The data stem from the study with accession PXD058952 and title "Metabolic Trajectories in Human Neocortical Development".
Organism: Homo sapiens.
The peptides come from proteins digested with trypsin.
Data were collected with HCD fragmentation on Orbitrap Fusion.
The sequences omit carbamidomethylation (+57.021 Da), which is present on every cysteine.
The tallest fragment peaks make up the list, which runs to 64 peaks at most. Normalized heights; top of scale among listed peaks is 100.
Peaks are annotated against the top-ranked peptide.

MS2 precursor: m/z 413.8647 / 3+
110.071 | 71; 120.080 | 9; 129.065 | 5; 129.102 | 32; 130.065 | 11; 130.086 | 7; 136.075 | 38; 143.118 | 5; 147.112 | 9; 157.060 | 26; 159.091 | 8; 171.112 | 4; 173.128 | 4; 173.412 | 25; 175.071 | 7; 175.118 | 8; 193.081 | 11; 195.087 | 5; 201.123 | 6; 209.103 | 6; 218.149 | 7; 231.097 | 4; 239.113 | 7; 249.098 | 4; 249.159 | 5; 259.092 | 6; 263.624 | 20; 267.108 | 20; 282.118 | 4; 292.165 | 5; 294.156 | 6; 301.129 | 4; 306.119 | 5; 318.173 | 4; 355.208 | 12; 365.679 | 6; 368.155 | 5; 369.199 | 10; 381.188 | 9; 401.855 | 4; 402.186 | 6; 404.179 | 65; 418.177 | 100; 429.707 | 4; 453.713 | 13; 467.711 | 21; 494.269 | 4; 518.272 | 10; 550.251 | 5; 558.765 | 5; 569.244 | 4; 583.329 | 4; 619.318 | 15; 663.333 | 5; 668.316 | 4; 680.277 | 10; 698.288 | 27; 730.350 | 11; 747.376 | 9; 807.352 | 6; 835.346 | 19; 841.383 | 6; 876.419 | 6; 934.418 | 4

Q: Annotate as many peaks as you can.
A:
imm(H)	110.07
imm(W)	159.09
y2-H2O	175.07
y2	193.08
a2	239.11
b2-H2O	249.10
b2	267.11
int. SGH	282.12
int. GHV	294.16
b3	368.16
int. SGHV	381.19
b7++	418.18
b8++	467.71
b10-H2O++	558.77
b6-H2O	680.28
b6	698.29
a7	807.35
b7	835.35
b8	934.42

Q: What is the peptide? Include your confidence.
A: HETWSGHVISS (confident)
Probable second peptide in the scan: LYKEELEQTYHAK, 4+, precursor 413.72. Ions: y1 147.11, y2 218.15, y3 355.21, y4 518.27, y5 619.32, b5 663.33, y6 747.38, y7 876.42